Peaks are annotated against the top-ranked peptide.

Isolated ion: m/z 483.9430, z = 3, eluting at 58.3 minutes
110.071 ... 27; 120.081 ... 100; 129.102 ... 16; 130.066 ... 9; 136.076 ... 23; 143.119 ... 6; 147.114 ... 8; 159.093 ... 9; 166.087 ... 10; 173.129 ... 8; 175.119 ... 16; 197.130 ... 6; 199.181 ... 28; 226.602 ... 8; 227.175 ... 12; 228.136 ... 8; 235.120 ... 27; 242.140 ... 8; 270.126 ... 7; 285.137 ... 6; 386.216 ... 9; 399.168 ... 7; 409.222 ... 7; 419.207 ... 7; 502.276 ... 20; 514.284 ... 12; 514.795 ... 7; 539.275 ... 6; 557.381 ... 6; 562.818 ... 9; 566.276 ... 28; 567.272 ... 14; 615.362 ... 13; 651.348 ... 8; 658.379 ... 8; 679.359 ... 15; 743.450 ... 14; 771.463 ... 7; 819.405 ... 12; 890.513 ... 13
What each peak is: 175.12: y1 | 419.21: y3 | 566.28: y4 | 679.36: y5 | 658.38: b6 | 771.46: b7 | 502.28: y4-64 | 615.36: y5-64 | 120.08: imm. F
Likeliest peptide: TKLDLSIIFM[+15.9949]PR [probable]
Mods: oxidation on M10 | Elemental formula: C66H112N16O18S | Mass error: +0.7 ppm | Backbone bonds with an ion: 5 of 11 | Measured neutral mass: 1448.807 Da | Order taken from the database: T1-S6, M10-P11

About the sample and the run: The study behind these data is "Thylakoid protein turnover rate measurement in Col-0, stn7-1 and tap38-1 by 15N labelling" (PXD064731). Taxon: Arabidopsis thaliana. Conditions of this sample: strain: Col-0; genotype: wild type; treatment: 15N metabolic labelling. The enzyme used for digestion was trypsin. Instrument and fragmentation method: Orbitrap Exploris 240, HCD.